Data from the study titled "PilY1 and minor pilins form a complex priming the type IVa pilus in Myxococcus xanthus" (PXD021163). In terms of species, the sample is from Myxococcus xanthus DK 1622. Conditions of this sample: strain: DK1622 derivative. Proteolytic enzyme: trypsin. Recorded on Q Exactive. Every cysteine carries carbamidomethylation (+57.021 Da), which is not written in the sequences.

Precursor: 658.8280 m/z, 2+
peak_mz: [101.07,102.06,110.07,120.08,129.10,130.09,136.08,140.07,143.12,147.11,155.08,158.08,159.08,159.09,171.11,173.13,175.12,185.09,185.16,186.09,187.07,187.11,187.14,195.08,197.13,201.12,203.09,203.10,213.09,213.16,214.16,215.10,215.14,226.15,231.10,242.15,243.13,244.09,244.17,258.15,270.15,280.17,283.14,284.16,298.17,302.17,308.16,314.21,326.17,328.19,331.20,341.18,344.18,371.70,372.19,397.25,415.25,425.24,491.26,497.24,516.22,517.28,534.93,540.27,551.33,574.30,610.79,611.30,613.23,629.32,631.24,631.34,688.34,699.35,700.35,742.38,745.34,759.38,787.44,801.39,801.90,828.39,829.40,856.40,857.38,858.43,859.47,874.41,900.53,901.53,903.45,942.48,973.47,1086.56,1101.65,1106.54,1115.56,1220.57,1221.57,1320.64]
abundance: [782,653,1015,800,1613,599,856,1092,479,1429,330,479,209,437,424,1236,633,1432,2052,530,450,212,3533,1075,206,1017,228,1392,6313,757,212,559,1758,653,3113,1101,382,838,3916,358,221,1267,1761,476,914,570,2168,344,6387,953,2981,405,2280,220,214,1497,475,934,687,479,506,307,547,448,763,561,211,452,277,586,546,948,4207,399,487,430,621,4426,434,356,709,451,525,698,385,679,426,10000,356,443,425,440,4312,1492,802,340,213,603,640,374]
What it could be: {"ETLVDAGGGWSPK": 0.99}
Calculated monoisotopic mass: 1315.6408 Da | Error: +0.5 ppm | Share of listed intensity explained: 66% | Bonds covered: 10 of 12 | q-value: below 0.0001 | Protein match: Lipoprotein (MXAN_1342, Q1DCM4) | Position in protein: 405-417 | Precursor neutral mass: 1315.641 Da
Explained peaks: 102.06 (a1) | 129.10 (y1-H2O) | 130.09 (y1-NH3) | 147.11 (y1) | 159.08 (int DA-CO) | 159.09 (immonium W) | 185.09 (int SP) | 185.16 (int LV-CO) | 186.09 (int AGG) | 187.07 (int DA) | 187.11 (int VD-CO) | 187.14 (int TL-CO) | 197.13 (int TL-H2O) | 203.10 (a2) | 213.09 (b2-H2O) | 213.16 (int LV) | 215.10 (int VD) | 215.14 (int TL) | 226.15 (y2-H2O) | 231.10 (b2) | 244.09 (int DAG) | 244.17 (y2) | 314.21 (int TLV) | 326.17 (b3-H2O) | 328.19 (int LVD) | 331.20 (y3) | 344.18 (b3) | 425.24 (b4-H2O) | 517.28 (y4) | 540.27 (b5-H2O) | 574.30 (y5) | 629.32 (b6) | 688.34 (y7) | 759.38 (y8) | 856.40 (y9-H2O) | 857.38 (y9-NH3) | 874.41 (y9) | 973.47 (y10) | 1086.56 (y11)